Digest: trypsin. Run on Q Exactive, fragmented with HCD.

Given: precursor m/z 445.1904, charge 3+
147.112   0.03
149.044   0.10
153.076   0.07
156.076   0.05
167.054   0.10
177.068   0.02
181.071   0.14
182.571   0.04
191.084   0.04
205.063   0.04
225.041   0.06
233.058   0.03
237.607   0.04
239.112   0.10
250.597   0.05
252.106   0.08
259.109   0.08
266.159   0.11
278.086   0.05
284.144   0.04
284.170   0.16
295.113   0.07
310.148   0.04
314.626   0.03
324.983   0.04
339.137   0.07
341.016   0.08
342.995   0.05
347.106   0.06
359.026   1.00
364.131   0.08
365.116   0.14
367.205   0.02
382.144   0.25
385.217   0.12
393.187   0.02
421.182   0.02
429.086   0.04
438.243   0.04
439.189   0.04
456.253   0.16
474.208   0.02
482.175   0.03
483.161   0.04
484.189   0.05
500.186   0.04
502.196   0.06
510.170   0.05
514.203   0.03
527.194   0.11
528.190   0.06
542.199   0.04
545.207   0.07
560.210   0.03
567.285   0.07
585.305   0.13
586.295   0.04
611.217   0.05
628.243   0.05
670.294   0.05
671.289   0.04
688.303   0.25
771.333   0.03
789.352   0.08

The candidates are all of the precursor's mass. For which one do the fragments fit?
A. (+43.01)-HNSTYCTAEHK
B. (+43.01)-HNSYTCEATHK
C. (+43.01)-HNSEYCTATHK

Answer: B

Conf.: 90%
What each peak is: 147.11 [y1], 284.17 [y2], 385.22 [y3], 456.25 [y4], 688.30 [y6], 789.35 [y7], 181.07 [b1], 295.11 [b2], 382.14 [b3], 545.21 [b4], 266.16 [y2-H2O], 367.21 [y3-H2O], 438.24 [y4-H2O], 567.29 [y5-H2O], 284.14 [y5-H2O++], 670.29 [y6-H2O], 771.33 [y7-H2O], 278.09 [b2-NH3], 364.13 [b3-H2O], 365.12 [b3-NH3], 182.57 [b3-H2O++], 527.19 [b4-H2O], 628.24 [b5-H2O], 314.63 [b5-H2O++], 153.08 [a1], 439.19 [precursor-H2O+++], 177.07 [internal-TC-CO], 205.06 [internal-TC], 233.06 [internal-CE], 239.11 [internal-TH], 310.15 [internal-ATH]